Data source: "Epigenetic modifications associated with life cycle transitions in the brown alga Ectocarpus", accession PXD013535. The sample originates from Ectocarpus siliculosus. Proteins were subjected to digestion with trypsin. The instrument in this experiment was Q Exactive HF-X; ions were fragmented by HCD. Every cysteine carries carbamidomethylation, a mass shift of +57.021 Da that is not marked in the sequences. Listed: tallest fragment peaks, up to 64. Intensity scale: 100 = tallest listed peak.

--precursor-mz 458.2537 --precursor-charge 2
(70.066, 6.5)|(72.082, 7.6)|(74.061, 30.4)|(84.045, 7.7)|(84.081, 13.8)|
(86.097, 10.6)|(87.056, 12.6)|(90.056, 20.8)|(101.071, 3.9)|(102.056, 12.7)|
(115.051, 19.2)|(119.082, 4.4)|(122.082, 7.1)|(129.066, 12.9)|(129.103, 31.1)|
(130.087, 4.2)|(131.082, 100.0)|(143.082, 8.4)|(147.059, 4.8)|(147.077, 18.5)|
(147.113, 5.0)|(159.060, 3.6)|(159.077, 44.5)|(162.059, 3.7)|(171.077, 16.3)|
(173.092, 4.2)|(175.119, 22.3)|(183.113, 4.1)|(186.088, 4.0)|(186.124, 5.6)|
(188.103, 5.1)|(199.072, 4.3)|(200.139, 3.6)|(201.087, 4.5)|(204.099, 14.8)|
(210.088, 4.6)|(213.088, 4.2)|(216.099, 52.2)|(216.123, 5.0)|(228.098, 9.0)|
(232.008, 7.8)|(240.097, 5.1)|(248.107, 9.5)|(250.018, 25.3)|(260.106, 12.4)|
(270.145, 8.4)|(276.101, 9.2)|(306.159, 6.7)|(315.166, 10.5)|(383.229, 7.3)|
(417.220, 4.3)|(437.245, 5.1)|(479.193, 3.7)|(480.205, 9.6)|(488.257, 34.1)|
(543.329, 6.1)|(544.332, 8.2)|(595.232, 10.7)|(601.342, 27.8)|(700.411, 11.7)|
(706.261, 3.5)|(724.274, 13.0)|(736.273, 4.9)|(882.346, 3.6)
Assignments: 175.119 = y1; 417.220 = y3; 488.257 = y4; 601.342 = y5; 700.411 = y6; 216.099 = b2; 315.166 = b3; 199.072 = b2-17; 74.061 = a1; 188.103 = a2; 72.082 = immonium V; 84.045 = immonium Q-17; 86.097 = immonium L/I; 87.056 = immonium N; 101.071 = immonium Q
Candidate: TNVIANQR
Posterior probability: 98%
Also possible: none found
PTMs: none | Chemical formula: C37H66N14O13 | Monoisotopic mass: 914.4934 Da | Mass error: -0.6 ppm | Explained intensity: 30% | Backbone bonds with an ion: 5 of 7 | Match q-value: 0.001 | From protein: Eukaryotic translation initiation factor 3 30 kDa subunit (Esi_0403_0019, D7G0I5) | Location: 192-199 | Species: Ectocarpus siliculosus